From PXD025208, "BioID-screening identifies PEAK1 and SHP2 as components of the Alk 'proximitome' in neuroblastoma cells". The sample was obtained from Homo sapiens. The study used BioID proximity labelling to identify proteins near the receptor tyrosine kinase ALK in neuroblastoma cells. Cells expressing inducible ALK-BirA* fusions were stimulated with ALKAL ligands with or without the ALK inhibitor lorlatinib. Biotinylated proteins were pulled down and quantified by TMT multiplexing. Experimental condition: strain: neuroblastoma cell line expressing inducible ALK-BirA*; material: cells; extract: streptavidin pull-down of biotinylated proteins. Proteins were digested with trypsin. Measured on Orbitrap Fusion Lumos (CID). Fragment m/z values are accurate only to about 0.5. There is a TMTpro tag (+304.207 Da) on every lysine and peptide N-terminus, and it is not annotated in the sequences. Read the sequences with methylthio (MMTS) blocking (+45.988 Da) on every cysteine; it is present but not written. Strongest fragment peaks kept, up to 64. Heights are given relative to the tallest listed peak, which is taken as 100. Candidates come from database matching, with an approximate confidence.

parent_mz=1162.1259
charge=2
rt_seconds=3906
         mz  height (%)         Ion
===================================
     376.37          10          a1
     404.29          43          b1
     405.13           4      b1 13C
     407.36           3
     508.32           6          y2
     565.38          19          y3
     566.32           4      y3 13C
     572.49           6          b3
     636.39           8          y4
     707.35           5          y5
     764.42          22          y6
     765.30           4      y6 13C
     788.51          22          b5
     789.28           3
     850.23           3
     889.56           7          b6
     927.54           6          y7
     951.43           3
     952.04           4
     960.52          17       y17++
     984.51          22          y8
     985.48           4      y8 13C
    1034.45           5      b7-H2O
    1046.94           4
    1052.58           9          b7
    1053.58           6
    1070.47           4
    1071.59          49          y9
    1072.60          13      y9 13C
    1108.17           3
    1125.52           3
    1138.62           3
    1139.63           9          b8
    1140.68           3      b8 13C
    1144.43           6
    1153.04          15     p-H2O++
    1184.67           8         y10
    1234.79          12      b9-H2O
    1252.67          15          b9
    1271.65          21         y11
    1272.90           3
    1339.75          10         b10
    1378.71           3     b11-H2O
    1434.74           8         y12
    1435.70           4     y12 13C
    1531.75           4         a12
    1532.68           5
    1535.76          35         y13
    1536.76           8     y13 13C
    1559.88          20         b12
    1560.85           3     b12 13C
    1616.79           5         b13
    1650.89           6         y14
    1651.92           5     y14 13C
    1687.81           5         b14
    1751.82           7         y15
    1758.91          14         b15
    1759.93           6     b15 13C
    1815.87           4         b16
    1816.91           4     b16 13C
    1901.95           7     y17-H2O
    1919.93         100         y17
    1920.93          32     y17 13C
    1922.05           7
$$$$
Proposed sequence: VPATDTYSISGYGAAGGK
Certainty: 0.99
Elemental formula: C91[13C]14H165N21[15N]4O33
Share of listed intensity explained: 92%
Bond coverage: 15 of 17
Precursor neutral mass: 2322.237 Da
Order taken from the database: P2-A3, G17-K18